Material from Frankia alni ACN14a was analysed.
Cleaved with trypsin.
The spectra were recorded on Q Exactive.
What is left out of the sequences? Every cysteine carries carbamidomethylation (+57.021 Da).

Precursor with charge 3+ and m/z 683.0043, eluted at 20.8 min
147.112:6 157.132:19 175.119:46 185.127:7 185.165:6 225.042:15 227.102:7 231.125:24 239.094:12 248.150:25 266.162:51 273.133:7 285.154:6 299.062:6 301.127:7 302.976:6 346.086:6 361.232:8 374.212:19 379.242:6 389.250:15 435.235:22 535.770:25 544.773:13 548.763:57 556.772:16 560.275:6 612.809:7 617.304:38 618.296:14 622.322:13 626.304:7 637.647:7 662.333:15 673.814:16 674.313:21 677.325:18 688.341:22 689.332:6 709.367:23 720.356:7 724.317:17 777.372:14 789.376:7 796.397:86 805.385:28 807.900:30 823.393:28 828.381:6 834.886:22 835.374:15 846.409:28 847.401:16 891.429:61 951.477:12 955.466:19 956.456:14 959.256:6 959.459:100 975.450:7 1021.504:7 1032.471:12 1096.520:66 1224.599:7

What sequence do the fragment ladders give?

The precursor's neutral mass is 2045.991 Da, given m/z 683.0043 and charge 3+.

From a start of water plus a proton (19.018), the y ions read from the C-terminal end:
y1 175.119: +156.101 = R
y(n) 622.322: +447.203 = a gap that this step does not resolve
y(n) 709.367: +87.045 = S
y(n) 796.397: +87.030 = S
y(n) 959.459: +163.062 = Y
y(n) 1096.520: +137.061 = H
y(n) 1224.599: +128.079 = K
From the end of the y ladder to the whole peptide (MH+): 822.40 = a gap that this step does not resolve

Reading from the N-terminal end, the b series starts at a proton (1.007):
b2 266.162: +265.155 = a gap that fits H + K (order open)
b3 379.242: +113.080 = L/I
b(n) 724.317: +345.075 = a gap that this step does not resolve
b(n) 823.393: +99.076 = V
b(n) 951.477: +128.084 = K

These steps get as far as <gap 265.155>L<gap 345.075>VKHYSS<gap 447.203>R, leaving the gaps open. Read L as L or I.

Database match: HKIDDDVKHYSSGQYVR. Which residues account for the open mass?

265.155 = HK (calculated 265.154)
345.075 = DDD (calculated 345.081)
447.203 = GQYV (calculated 447.212)
Whole peptide: calculated 2045.992 Da, measured 2045.991.

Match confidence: 0.99
Peak identities: y_1 (175.119); b_2-H2O (248.150); b_2 (266.162); internal-HY-CO (273.133); internal-HY (301.127); internal-DDD (346.086); b_3-H2O (361.232); b_3 (379.242); b_9-H2O^2 (535.770); b_9^2 (544.773); y_9^2 (548.763); y_10^2 (612.809); b_10-H2O^2 (617.304); y_5 (622.322); b_10^2 (626.304); y_11^2 (662.333); p-NH3^3 (677.325); y_6 (709.367); b_6 (724.317); y_13^2 (777.372); y_7 (796.397); b_7-H2O (805.385); b_7 (823.393); y_14^2 (834.886); y_15^2 (891.429); b_8 (951.477); y_16^2 (955.466); y_8 (959.459); y_9 (1096.520); y_10 (1224.599)